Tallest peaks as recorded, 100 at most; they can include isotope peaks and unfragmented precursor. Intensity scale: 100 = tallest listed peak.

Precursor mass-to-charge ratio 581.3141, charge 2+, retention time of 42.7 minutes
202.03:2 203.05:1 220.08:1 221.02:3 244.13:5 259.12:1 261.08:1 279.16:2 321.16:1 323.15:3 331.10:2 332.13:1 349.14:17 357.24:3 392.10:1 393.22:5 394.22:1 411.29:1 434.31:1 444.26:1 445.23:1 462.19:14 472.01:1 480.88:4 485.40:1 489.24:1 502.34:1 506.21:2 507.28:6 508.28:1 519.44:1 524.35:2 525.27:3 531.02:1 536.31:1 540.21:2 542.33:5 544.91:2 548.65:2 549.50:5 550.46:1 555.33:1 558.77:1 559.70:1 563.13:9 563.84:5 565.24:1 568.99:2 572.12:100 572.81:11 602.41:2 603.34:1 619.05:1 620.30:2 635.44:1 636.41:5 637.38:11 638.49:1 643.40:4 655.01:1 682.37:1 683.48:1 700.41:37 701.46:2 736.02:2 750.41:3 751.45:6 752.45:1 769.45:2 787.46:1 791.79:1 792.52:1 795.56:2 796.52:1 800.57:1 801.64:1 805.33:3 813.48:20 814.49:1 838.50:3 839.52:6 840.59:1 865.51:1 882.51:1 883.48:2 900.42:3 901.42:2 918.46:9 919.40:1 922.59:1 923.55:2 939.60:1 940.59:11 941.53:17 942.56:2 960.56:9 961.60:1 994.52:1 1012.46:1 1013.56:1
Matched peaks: 244.13 (y2 +PK), 357.24 (y3 +L), 542.33 (y5 +GQ), 643.40 (y6 +T), 700.41 (y7 +G), 813.48 (y8 +I), 960.56 (y9 +F), 480.88 (y9^2), 349.14 (b3 +NSF), 462.19 (b4 +I), 805.33 (b8), 918.46 (b9 +L), 525.27 (y5-17), 795.56 (y8-18), 331.10 (b3-18), 900.42 (b9-18), 572.12 (precursor-18^2), 701.46 (y7 isotope), 796.52 (y8-18 isotope), 814.49 (y8 isotope), 919.40 (b9 isotope), 961.60 (y9 isotope)
Suggested sequence: NSFIGTGQLPK (moderate, 70%) / NSFLGTGQLPK (very low, 25%)
I/L variants: identical fragment masses.
Precursor neutral mass: 1160.614 Da

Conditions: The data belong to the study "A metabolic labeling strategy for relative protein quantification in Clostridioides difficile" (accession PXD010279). The sample is from Clostridioides difficile 630. Recorded for this sample: strain: 630Δerm; material: cells; extract: cytosolic protein fraction; medium: brain heart infusion (BHI) complex medium; time: late exponential phase; internal standard: 15N-labelled cells grown on 15N-CDCM. Peptides were generated by digestion with trypsin. Run on LTQ Orbitrap Velos, fragmented with CID. Fragment tolerance: 0.5 m/z.